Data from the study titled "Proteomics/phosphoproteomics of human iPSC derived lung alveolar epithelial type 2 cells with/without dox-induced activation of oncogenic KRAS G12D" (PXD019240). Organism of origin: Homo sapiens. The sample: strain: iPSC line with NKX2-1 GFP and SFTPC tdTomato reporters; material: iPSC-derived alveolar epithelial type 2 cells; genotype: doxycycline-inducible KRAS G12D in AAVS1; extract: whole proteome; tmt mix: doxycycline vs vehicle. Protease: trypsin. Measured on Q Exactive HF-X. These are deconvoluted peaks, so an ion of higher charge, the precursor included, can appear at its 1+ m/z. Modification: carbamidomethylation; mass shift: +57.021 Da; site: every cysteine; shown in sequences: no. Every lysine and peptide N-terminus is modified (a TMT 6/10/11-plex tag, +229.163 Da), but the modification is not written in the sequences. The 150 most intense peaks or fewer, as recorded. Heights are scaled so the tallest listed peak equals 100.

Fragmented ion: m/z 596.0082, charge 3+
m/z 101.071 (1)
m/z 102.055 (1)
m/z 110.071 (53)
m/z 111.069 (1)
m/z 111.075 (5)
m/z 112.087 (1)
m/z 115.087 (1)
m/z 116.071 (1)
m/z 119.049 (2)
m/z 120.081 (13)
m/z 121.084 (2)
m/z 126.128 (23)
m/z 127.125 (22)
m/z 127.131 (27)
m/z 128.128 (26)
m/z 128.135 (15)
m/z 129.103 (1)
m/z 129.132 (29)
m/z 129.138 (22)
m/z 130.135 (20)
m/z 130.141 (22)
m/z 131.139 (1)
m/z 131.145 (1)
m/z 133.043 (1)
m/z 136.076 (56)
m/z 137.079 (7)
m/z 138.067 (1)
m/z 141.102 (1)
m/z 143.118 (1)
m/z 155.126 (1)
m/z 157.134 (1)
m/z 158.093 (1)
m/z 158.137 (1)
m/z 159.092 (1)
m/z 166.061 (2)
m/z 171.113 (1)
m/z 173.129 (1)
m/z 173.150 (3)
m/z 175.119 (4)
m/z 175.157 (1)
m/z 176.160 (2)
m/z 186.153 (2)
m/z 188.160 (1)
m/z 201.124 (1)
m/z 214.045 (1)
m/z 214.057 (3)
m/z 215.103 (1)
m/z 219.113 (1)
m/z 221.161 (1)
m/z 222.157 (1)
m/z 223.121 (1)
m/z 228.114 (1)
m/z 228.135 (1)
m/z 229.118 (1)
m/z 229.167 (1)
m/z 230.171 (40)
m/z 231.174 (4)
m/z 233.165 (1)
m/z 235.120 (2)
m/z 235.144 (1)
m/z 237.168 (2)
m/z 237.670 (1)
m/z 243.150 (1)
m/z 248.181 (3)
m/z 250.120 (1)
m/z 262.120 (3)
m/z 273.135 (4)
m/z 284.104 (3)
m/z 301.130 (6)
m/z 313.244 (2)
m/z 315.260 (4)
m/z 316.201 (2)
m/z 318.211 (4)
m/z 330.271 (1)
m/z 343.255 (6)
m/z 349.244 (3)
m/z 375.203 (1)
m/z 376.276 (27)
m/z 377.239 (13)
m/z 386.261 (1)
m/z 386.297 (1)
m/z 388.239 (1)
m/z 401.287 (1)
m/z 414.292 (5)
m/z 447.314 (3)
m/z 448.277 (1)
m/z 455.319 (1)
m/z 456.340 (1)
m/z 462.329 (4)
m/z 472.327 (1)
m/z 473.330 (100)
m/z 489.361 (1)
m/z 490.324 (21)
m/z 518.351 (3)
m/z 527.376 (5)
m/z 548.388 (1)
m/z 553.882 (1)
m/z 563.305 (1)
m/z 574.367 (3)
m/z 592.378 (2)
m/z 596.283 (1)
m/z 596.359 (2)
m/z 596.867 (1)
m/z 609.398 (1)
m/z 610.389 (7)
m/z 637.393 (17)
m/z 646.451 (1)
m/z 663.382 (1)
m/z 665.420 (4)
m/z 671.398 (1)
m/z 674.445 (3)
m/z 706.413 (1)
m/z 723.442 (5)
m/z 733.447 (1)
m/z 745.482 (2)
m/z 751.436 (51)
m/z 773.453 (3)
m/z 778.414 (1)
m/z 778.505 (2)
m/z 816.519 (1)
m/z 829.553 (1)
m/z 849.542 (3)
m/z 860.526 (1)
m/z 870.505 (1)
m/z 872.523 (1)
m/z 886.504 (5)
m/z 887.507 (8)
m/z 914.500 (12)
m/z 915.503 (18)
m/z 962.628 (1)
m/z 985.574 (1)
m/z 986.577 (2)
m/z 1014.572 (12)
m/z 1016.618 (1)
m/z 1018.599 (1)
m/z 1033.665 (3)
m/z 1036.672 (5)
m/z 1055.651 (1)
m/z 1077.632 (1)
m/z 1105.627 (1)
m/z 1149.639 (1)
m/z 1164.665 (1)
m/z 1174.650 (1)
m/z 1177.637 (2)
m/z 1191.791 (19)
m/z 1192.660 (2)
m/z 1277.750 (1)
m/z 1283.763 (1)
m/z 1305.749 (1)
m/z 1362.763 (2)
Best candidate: FIFNYVYHPK
Certainty: 99%
Monoisotopic mass: 1785.0020 Da
Error: +0.5 ppm
Explained intensity: 77%
Backbone bonds with an ion: 9 of 9
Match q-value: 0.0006
Source protein: Polycomb protein SUZ12 (SUZ12, Q15022)
Position in protein: 474-483
Neutral mass: 1785.003 Da
Labelled peaks: 110.071 -> Imm-H, 111.075 -> Imm-H isotope, 120.081 -> Imm-F, 121.084 -> Imm-F isotope, 126.128 -> reporter ion, 127.125 -> reporter ion, 127.131 -> reporter ion, 128.128 -> reporter ion, 128.135 -> reporter ion, 129.132 -> reporter ion, 129.138 -> reporter ion, 130.135 -> reporter ion, 130.141 -> reporter ion, 131.139 -> reporter ion, 131.145 -> reporter ion, 136.076 -> Imm-Y, 137.079 -> Imm-Y isotope, 230.171 -> cleaved tag, 231.174 -> cleaved tag isotope, 235.120 -> int HP, 237.168 -> y(2)++, 237.670 -> y(2)++ isotope, 262.120 -> int FN, 273.135 -> int YH-CO, 301.130 -> int YH, 349.244 -> a(1), 375.203 -> int IFN, 376.276 -> y(1), 377.239 -> b(1), 455.319 -> y(2)-H2O, 462.329 -> a(2), 473.330 -> y(2), 490.324 -> b(2), 592.378 -> y(3)-H2O, 609.398 -> a(3), 610.389 -> y(3), 637.393 -> b(3), 723.442 -> a(4), 751.436 -> b(4), 773.453 -> y(4), 872.523 -> y(5), 886.504 -> a(5), 914.500 -> b(5), 1149.639 -> y(7)